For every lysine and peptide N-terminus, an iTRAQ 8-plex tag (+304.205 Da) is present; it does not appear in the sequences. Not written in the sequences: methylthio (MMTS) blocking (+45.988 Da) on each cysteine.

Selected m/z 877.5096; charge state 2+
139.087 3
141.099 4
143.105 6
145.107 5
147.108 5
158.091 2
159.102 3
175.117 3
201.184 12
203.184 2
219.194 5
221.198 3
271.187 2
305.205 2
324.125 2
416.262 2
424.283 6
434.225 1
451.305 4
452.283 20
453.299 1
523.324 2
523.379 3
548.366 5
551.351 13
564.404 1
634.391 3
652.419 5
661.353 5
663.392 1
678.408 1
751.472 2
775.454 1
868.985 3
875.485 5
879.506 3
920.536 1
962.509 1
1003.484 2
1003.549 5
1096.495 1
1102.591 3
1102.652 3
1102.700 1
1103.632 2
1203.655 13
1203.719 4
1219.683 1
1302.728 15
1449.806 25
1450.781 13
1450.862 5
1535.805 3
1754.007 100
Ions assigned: y1-NH3 at 158.091, y1 at 175.117, y4 at 416.262, a1 at 424.283, b1 at 452.283, b2 at 551.351, b3-H2O at 634.391, y7 at 661.353, b4 at 751.472, p-NH3^2 at 868.985, y9 at 875.485, b5 at 879.506, y10 at 1003.549, y12 at 1203.655, b9-H2O at 1219.683, y13 at 1302.728, b12-NH3 at 1449.806, p at 1754.007
Best candidate: FVTVQTISGTGALR
Probability: 0.99
Modifications: only the fixed ones
Matched intensity: 65%
Bond coverage: 7 of 13
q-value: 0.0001
Species: Homo sapiens
Precursor neutral mass: 1753.005 Da

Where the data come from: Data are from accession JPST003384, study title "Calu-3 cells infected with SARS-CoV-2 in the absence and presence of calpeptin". The analysed material came from Homo sapiens. Sample details: strain: Calu-3; material: cells. The digest was prepared with trypsin. The instrument was TripleTOF 5600.